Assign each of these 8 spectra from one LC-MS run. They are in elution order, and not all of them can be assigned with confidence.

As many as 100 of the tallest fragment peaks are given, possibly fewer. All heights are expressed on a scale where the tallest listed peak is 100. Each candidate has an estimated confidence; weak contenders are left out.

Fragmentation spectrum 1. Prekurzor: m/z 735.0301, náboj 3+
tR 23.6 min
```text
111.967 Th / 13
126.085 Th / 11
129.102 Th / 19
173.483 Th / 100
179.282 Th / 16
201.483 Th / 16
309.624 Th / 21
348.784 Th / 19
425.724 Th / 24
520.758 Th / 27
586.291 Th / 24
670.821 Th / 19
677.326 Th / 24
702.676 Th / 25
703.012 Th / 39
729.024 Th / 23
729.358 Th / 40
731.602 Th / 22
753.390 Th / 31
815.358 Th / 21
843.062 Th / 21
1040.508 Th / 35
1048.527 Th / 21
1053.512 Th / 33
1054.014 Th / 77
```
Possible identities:
#1 PPTARPTEPESPKNDREGPQ, 0.90
Theoretical neutral mass: 2202.0665 Da
Share of listed intensity explained: 54%
Cleavages seen: 5 of 19
Explained peaks: 586.291: y5 | 815.358: y7 | 1040.508: y9 | 520.758: y9^2+ | 677.326: y12^2+ | 1053.512: y19^2+ | 702.676: y19^3+ | 425.724: b8^2+ | 729.024: precursor-18^3+ | 729.358: precursor-17^3+ | 703.012: y19^3+ iso1 | 1054.014: y19^2+ iso1

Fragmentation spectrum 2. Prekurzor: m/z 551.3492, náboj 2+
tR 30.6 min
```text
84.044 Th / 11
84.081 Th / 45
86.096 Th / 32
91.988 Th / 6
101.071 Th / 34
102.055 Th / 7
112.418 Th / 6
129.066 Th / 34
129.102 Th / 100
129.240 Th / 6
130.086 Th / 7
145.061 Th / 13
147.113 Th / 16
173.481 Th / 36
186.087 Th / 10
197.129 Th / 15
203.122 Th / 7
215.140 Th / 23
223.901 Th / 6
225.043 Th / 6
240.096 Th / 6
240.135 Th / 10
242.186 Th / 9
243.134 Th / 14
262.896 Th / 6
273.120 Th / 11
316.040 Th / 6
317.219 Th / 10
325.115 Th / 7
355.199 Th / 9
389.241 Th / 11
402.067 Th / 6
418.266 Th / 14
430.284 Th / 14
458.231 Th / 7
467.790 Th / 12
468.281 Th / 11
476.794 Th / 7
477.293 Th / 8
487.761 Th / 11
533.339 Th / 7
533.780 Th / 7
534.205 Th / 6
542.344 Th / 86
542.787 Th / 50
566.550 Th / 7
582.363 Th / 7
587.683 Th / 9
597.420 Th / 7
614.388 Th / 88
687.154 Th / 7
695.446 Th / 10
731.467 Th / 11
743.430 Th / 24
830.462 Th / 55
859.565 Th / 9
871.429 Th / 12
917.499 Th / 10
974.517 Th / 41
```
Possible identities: no peptide assigned

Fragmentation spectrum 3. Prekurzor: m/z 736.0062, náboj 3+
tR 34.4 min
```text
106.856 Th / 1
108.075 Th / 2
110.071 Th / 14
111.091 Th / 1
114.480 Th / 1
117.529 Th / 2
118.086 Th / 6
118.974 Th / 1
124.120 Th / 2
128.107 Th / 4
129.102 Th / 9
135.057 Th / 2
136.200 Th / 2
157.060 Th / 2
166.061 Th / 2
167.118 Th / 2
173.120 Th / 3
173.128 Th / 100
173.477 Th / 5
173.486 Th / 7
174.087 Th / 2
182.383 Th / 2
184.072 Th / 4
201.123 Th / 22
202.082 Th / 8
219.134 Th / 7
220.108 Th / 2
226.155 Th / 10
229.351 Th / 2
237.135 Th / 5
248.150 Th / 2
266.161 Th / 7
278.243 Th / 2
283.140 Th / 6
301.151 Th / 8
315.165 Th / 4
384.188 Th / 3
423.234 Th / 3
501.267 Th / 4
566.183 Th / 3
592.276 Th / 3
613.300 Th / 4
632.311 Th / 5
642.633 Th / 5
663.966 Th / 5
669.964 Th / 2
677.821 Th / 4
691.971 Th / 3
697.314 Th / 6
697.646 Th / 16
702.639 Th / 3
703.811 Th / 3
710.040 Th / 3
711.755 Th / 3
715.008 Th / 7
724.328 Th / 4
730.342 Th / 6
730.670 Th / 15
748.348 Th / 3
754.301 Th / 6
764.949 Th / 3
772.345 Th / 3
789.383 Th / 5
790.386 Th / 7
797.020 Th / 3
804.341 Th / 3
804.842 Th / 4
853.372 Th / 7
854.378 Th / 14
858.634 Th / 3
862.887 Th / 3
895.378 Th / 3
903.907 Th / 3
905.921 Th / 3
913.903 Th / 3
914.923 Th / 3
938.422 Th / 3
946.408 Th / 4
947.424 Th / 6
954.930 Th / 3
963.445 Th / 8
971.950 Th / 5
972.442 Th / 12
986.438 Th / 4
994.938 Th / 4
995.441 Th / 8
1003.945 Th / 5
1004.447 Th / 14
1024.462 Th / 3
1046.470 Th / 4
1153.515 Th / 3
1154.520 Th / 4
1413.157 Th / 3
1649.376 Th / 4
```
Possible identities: unknown

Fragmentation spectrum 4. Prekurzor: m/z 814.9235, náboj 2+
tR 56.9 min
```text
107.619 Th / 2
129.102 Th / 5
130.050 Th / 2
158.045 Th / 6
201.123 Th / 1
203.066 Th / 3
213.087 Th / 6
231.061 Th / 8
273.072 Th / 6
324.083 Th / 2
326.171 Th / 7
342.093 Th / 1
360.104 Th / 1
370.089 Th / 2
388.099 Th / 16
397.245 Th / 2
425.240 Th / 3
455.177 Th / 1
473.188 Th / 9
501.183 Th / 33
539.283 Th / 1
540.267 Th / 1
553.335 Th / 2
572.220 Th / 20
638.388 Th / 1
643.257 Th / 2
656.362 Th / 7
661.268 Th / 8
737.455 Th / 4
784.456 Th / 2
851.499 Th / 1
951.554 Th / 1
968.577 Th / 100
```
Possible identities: no peptide assigned

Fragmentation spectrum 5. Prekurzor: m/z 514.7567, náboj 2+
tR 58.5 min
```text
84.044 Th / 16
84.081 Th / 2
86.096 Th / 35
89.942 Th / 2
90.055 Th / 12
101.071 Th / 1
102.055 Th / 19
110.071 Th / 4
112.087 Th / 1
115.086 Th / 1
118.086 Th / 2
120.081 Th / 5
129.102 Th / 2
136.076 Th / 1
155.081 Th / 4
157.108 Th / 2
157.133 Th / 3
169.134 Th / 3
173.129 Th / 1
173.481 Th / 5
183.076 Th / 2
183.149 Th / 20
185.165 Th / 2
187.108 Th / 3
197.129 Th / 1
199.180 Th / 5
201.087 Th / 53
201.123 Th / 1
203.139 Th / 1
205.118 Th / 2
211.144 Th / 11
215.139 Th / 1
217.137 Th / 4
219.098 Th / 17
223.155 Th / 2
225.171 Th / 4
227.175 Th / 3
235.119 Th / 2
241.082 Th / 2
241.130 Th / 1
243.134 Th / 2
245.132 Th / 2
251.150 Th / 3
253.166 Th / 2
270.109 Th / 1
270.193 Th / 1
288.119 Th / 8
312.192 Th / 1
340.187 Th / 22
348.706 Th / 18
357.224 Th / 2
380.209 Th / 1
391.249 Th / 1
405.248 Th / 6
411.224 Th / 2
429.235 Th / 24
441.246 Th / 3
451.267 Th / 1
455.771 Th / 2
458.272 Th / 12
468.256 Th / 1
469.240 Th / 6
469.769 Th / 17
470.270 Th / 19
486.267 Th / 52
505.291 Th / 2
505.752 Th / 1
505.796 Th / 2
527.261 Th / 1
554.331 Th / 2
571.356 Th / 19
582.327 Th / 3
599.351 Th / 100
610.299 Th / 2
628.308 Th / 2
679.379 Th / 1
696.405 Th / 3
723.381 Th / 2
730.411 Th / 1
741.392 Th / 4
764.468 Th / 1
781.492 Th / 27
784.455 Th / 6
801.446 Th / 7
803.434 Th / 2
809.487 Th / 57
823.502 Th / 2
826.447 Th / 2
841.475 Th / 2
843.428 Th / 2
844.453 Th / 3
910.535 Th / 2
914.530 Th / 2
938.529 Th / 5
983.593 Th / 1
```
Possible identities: unidentified
A peptide near this m/z would explain some peaks: RLSEIPIEA [z=2] - 90.055: y1 | 219.098: y2 | 270.193: b2 | 357.224: b3 | 429.235: y4 | 486.267: b4 | 599.351: b5 | 696.405: b6 | 809.487: b7 | 938.529: b8

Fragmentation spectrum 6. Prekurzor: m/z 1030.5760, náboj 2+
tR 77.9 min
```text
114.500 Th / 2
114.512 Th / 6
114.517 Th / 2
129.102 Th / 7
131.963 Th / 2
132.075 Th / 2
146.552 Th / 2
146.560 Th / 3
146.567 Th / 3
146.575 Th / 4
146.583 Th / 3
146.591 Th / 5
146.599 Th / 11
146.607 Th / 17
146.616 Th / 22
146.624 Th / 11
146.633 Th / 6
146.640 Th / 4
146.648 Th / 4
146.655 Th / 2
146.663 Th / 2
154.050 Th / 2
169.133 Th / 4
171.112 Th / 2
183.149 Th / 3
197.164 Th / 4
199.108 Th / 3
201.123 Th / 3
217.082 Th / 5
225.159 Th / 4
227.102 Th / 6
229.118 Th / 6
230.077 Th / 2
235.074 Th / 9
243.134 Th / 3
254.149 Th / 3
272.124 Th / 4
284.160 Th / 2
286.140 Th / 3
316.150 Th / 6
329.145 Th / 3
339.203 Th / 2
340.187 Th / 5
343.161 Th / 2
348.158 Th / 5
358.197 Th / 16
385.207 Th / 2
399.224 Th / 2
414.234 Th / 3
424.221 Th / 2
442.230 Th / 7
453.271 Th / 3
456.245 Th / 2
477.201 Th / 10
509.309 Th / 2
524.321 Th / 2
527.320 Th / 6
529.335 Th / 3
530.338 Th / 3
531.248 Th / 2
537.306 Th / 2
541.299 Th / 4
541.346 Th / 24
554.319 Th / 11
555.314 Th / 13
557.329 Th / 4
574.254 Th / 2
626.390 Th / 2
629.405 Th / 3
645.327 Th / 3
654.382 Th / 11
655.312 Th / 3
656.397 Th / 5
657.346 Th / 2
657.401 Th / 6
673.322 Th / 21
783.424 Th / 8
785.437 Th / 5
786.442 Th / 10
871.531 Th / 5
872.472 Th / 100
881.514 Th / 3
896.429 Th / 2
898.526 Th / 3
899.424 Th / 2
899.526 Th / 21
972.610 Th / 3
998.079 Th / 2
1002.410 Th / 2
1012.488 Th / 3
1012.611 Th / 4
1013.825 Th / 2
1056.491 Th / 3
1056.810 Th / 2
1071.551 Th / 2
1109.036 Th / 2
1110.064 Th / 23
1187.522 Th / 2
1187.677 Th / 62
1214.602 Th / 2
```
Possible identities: unassigned

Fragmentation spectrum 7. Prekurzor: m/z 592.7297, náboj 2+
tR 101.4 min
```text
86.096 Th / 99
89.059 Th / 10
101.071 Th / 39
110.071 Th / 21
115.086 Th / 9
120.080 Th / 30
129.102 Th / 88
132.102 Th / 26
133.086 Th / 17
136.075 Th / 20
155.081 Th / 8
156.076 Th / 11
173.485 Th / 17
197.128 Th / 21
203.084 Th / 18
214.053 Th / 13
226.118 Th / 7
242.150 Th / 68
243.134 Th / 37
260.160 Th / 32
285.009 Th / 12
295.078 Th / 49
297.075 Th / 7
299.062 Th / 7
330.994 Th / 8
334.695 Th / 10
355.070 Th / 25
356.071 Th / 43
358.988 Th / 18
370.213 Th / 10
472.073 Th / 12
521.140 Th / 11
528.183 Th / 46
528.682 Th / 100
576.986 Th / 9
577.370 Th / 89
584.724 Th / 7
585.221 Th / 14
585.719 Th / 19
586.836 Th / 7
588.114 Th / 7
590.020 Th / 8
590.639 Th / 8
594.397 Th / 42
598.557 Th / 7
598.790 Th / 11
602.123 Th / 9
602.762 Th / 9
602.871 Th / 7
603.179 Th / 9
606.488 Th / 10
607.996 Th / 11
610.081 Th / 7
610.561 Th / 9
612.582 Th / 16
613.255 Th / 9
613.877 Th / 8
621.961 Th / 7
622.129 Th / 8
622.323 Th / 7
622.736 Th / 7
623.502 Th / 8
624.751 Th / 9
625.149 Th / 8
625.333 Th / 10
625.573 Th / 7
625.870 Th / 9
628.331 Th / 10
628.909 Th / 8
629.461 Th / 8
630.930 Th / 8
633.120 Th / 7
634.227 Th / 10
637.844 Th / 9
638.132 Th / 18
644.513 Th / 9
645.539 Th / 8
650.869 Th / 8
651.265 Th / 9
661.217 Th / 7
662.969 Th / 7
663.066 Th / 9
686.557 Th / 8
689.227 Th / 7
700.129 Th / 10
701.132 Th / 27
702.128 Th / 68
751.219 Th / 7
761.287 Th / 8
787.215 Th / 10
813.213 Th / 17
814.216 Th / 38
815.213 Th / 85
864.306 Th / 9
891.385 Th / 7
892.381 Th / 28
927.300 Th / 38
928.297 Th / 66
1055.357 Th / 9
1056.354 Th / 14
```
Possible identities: unidentified

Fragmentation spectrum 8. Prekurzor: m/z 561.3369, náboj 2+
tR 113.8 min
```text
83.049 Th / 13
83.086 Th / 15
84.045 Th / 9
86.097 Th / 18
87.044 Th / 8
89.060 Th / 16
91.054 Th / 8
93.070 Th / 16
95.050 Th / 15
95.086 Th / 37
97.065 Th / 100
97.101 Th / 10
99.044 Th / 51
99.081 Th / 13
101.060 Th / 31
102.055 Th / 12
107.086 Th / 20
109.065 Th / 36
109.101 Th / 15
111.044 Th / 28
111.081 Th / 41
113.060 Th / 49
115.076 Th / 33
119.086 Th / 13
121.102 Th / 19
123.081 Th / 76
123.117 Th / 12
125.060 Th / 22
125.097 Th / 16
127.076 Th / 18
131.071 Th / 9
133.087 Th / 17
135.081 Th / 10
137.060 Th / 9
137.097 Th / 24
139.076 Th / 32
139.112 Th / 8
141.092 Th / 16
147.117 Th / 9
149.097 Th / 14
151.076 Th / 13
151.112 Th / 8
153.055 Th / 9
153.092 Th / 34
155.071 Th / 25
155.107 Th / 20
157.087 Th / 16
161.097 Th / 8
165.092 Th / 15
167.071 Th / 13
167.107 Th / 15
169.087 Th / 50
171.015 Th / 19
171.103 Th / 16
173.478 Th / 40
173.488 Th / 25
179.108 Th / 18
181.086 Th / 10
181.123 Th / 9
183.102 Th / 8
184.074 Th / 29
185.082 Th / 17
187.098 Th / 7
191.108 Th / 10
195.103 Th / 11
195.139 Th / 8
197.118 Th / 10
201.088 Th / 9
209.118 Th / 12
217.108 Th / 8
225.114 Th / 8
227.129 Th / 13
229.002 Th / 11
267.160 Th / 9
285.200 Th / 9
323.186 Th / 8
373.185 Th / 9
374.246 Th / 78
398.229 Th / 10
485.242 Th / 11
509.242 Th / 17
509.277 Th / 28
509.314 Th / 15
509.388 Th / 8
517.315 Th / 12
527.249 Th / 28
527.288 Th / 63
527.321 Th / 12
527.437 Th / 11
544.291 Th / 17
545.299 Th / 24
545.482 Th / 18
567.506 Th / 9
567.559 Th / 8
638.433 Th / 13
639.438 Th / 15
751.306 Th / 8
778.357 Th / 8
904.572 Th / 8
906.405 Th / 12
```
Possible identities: no peptide assigned

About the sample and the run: Organism(s): Homo sapiens. Proteolytic digestion was not part of the sample preparation. The mass spectrometer used was Orbitrap Fusion, with HCD as the fragmentation method.